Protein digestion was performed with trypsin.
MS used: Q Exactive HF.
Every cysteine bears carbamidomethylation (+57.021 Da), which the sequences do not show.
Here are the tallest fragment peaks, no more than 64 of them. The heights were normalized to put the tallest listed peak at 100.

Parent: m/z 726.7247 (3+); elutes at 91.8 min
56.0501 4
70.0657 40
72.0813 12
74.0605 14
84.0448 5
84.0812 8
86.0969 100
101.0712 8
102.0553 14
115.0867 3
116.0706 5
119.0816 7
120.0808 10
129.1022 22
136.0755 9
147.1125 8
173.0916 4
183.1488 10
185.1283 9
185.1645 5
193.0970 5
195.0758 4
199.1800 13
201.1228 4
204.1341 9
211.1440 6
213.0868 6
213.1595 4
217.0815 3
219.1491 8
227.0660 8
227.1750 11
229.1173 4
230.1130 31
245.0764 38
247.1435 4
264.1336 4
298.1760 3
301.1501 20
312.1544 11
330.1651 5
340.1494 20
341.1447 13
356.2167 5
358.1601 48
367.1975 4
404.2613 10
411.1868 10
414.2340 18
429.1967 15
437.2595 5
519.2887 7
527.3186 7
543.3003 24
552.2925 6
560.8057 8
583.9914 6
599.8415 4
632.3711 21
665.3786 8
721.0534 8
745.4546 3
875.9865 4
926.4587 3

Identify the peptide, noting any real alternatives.
EDIAPGHFIIPDQIIDRTK
ID confidence: very strong

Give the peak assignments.
70.07 -> immonium P; 74.06 -> y1++; 84.04 -> immonium E-H2O; 84.08 -> immonium K-NH3; 86.10 -> immonium L/I; 101.07 -> immonium Q; 102.06 -> a1+; 116.07 -> y2-NH3++; 120.08 -> immonium F; 129.10 -> y1-H2O+; 147.11 -> y1+; 183.15 -> internal IP-CO; 185.13 -> internal IA; 199.18 -> internal II-CO; 201.12 -> internal DI-CO; 211.14 -> internal IP; 213.09 -> internal PD; 217.08 -> a2+; 227.07 -> b2-H2O+; 227.18 -> internal II; 229.12 -> internal DI; 245.08 -> b2+; 330.17 -> a3+; 340.15 -> b3-H2O+; 341.14 -> internal PDQ; 358.16 -> b3+; 404.26 -> y3+; 411.19 -> b4-H2O+; 429.20 -> b4+; 437.26 -> y7++; 519.29 -> y4+; 543.30 -> y9++; 552.29 -> internal PGHFI; 599.84 -> y10++; 632.37 -> y5+; 665.38 -> internal PGHFII; 721.05 -> p-NH3+++; 745.45 -> y6+

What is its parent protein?
S-methyl-5'-thioadenosine phosphorylase (CNAG_00165, J9VDD8), residues 126 to 144.